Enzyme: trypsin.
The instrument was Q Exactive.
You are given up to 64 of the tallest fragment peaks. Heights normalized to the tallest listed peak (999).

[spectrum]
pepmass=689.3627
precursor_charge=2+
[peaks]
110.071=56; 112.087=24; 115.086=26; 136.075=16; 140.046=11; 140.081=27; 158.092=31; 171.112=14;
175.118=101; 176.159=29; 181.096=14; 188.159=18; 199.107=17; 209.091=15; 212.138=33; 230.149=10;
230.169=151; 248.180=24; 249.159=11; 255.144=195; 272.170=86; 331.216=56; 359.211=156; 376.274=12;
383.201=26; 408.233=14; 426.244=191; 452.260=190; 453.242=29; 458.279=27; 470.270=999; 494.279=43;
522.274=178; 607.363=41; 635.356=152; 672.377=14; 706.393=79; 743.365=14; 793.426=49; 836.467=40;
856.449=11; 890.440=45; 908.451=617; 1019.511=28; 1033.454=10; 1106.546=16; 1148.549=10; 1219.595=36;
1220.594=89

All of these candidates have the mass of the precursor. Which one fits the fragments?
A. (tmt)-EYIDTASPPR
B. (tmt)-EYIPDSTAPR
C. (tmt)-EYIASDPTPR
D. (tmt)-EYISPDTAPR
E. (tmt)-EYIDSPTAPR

C. Match counts for b and y ions: 9 for A, 9 for B, 13 for C, 9 for D and 9 for E.

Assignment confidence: 99%
Peak annotations:
ion	m/z
y4	470.270
b6	908.451
y2-17	255.144
y4-18	452.260
b2	522.274
b1	359.211
b3	635.356
cleaved tag	230.169
y1	175.118
y2	272.170
b4	706.393
a1	331.216
b5	793.426
b6-18	890.440
a2	494.279
a3	607.363
y1-17	158.092
y4-17	453.242
y9	1019.511
Imm-R-17	112.087
internal-PT	199.107
Imm-Y	136.075
b8	1106.546
internal-PT-18	181.096
y7	743.365
internal-PT-28	171.112
y8	856.449